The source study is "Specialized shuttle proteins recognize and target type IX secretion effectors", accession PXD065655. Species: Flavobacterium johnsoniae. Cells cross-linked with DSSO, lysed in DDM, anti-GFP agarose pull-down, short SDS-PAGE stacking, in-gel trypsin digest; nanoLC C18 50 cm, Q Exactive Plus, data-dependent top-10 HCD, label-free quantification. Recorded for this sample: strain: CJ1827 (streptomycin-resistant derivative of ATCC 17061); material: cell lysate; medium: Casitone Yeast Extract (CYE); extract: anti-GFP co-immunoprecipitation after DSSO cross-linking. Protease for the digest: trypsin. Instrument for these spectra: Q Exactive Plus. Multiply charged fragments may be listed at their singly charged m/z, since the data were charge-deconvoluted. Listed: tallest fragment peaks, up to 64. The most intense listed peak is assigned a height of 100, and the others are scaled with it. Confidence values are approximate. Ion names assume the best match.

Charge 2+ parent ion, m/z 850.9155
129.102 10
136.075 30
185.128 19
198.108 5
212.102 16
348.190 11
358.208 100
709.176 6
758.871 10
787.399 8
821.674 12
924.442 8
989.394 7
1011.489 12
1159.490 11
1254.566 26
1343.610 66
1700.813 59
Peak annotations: y3 358.208; y7 787.399; y8 924.442; y9 1011.489; y11 1254.566; b2 185.128; b3 348.190; b12 1343.610; y1-H2O 129.102; p 1700.813; internal-PN 212.102; Y immonium 136.075
Candidate: IAYVDQSHSNIDPNK, probability 99%
PTMs: none | Formula: C73H113N21O26 | Theoretical neutral mass: 1699.8166 Da | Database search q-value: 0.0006 | Source protein: Energy-dependent translational throttle protein EttA (ettA, A0A1M5SNN9) | Protein positions: 397-411 | Organism: Flavobacterium johnsoniae | Measured neutral mass: 1699.816 Da